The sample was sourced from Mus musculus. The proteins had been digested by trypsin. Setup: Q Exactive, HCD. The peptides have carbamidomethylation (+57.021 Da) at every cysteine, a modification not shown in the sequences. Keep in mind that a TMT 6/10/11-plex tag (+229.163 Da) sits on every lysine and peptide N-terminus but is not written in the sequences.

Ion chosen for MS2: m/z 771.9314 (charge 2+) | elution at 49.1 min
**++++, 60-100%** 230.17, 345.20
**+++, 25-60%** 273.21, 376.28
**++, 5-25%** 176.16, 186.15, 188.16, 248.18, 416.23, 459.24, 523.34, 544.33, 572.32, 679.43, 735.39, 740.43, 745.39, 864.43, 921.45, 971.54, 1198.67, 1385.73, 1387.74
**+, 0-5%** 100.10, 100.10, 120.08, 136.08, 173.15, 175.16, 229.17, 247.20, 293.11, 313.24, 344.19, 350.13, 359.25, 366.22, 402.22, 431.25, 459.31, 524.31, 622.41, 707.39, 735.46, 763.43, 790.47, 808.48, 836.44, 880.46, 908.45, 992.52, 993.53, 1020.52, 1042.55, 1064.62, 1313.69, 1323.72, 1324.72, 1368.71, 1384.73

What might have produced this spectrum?
N(+0.98)GGIYEGVFK
How sure: 99%
Not ruled out: none

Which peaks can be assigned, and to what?
120.08,Imm-F
136.08,Imm-Y
230.17,whole tag
293.11,int(YE)
345.20,b1
350.13,int(YEG)
359.25,y1-NH3
376.28,y1
402.22,b2
431.25,a3
459.24,b3
523.34,y2
544.33,a4
572.32,b4
622.41,y3
679.43,y4
707.39,a5
735.39,b5
790.47,y5-H2O
808.48,y5
836.44,a6
864.43,b6
921.45,b7
971.54,y6
992.52,a8
993.53,a8 13C
1020.52,b8
1198.67,y9

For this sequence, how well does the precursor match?
By calculation the m/z is 771.9320, which means an error of -0.8 ppm.

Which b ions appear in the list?
b1, b2, b3, b4, b5, b6, b7 and b8.